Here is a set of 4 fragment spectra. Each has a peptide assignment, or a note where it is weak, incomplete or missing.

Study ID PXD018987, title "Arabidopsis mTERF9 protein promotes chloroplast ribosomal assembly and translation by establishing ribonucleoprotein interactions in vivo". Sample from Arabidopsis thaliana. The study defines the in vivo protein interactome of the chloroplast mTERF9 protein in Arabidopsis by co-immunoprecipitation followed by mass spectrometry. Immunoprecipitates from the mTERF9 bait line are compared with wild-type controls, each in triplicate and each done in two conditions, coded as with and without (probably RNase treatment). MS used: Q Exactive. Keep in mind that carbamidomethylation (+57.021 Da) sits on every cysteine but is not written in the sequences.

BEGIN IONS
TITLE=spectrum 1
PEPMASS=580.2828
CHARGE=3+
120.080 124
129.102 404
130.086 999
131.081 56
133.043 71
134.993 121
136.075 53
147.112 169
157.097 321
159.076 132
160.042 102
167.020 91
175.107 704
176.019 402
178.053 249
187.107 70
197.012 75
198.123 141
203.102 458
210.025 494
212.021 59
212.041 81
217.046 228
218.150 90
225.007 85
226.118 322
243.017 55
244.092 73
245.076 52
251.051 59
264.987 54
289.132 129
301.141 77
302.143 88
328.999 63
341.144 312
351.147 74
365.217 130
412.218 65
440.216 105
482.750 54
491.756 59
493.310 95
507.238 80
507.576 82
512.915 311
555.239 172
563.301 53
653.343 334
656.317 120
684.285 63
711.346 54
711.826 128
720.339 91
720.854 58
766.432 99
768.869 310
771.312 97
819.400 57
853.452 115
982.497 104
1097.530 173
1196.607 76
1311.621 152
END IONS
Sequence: TTPQDVDESICKFAK
Confidence: confident
Chemical formula: C74H119N19O27S | Precursor error: +1.3 ppm | Cleavages seen: 14 of 14
Explained peaks: 120.080 [F immonium] | 129.102 [y1-H2O] | 130.086 [y1-NH3] | 133.043 [C(cam) immonium] | 147.112 [y1] | 175.107 [a2] | 198.123 [PQ-CO internal] | 203.102 [b2] | 218.150 [y2] | 226.118 [PQ internal] | 244.092 [QD internal] | 245.076 [DE internal] | 289.132 [CK internal] | 341.144 [PQD internal] | 365.217 [y3] | 440.216 [PQDV internal] | 482.750 [y8-H2O²⁺] | 491.756 [y8²⁺] | 493.310 [y4] | 507.238 [CKFA internal] | 512.915 [y13³⁺] | 555.239 [PQDVD internal] | 653.343 [y5] | 656.317 [y11²⁺] | 684.285 [PQDVDE internal] | 711.346 [y12-H2O²⁺] | 711.826 [y12-NH3²⁺] | 720.339 [y12²⁺] | 766.432 [y6] | 768.869 [y13²⁺] | 819.400 [y14²⁺] | 853.452 [y7] | 982.497 [y8] | 1097.530 [y9] | 1196.607 [y10] | 1311.621 [y11]

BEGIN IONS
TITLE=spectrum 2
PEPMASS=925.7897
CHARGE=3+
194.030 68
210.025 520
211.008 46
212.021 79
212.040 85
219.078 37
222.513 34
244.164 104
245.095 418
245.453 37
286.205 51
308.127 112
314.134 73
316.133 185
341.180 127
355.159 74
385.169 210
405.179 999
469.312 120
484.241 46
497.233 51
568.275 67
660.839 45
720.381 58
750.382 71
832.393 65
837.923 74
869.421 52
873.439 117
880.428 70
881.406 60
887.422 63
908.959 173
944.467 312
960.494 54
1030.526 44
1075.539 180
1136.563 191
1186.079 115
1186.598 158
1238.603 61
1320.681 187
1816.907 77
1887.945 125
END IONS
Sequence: unassigned

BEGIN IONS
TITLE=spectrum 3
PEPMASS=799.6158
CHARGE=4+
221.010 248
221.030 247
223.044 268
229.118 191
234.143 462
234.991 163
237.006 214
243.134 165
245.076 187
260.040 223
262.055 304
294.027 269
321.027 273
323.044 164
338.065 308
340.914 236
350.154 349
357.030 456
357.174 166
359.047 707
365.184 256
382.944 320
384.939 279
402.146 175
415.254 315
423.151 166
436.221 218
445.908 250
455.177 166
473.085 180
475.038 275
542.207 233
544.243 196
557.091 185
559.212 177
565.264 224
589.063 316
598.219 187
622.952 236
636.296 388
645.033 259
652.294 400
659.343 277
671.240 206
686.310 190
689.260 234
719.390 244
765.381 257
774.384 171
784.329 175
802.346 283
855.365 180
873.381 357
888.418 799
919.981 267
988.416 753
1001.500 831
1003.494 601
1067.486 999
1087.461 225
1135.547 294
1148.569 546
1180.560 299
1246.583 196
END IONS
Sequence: no reliable match

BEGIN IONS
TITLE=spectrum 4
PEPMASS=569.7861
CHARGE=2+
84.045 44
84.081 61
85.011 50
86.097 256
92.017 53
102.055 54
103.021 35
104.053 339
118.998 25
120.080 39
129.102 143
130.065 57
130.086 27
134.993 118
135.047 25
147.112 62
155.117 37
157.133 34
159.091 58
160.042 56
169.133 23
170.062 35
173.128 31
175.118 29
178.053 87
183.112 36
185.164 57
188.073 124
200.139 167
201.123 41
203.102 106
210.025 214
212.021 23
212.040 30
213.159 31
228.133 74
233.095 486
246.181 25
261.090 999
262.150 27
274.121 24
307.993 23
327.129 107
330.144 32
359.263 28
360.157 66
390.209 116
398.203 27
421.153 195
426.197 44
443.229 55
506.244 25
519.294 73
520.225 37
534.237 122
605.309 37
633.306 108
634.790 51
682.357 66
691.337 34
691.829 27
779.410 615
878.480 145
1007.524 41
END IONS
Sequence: MEVPYCIVK
Confidence: confident
Chemical formula: C51H83N11O14S2 | Precursor error: +1.2 ppm | Cleavages seen: 8 of 8
Explained peaks: 84.045 [E-H2O immonium] | 84.081 [K-NH3 immonium] | 86.097 [L/I immonium] | 102.055 [E immonium] | 104.053 [M immonium] | 129.102 [y1-H2O] | 130.086 [y1-NH3] | 147.112 [y1] | 185.164 [IV-CO internal] | 213.159 [IV internal] | 233.095 [a2] | 246.181 [y2] | 261.090 [b2] | 274.121 [CI internal] | 359.263 [y3] | 360.157 [b3] | 390.209 [y6²⁺] | 421.153 [PYC internal] | 519.294 [y4] | 520.225 [VPYC internal] | 534.237 [PYCI internal] | 633.306 [PYCIV internal] | 682.357 [y5] | 779.410 [y6] | 878.480 [y7] | 1007.524 [y8]